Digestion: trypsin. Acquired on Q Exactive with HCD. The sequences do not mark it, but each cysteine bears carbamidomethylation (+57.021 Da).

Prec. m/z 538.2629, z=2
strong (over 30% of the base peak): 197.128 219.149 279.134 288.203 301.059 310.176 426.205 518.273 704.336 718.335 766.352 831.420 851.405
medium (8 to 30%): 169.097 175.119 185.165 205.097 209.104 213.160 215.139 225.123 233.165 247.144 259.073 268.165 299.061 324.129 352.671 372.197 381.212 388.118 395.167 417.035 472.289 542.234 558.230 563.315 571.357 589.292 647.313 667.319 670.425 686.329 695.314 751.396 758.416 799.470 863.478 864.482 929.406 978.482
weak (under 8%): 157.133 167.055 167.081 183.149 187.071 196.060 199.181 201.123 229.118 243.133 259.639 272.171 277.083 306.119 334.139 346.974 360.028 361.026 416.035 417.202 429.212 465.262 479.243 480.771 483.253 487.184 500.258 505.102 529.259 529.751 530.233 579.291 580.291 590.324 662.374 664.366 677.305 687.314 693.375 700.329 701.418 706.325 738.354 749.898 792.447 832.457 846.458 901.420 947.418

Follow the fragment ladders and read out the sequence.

For the precursor at m/z 538.2629 in charge state 2+, the neutral mass is 1074.511 Da.

For the y series, read from the C-terminus and start from water plus a proton (19.018):
y2 310.176: +291.158 = a gap that could be K + Y
y3 381.212: +71.036 = A
y4 518.273: +137.061 = H
y5 647.313: +129.040 = E
y6 704.336: +57.023 = G
y7 851.405: +147.069 = F
How far from the last y ion to MH+? 224.11 = a gap that this step does not resolve

Take a proton (1.007) as the start and read the b series from the N-terminus:
b 225.123: +224.116 = a gap that this step does not resolve
b 429.212: +204.089 = a gap that could be F + G
b 695.314: +266.102 = a gap that could be E + H
b 766.352: +71.038 = A
b 929.406: +163.054 = Y
The gap from the last b ion to the whole peptide (MH+, less water) is 128.10, which corresponds to K

Partial sequence: [224.116]FGEHAYK.

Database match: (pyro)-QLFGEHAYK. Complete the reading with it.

The gap of 224.116 is (pyro)-QL, calculated 224.116.
Calculated mass 1074.513 Da; observed 1074.511 Da.

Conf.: 0.99
Explained peaks:
704.336,y6
426.205,y7^2+
197.128,a2
518.273,y4
851.405,y7
766.352,b7
310.176,y2
695.314,b6
395.167,GEHA internal
381.212,y3
352.671,y6^2+
647.313,y5
324.129,GEH internal
667.319,a6
929.406,b8
686.329,y6-H2O
225.123,b2
429.212,b4
677.305,b6-H2O
529.751,precursor-NH3^2+
901.420,a8
500.258,y4-H2O
529.259,precursor-H2O^2+
306.119,GEH-H2O internal
334.139,FGE internal
259.639,y4^2+
738.354,a7
687.314,y6-NH3
417.202,y7-H2O^2+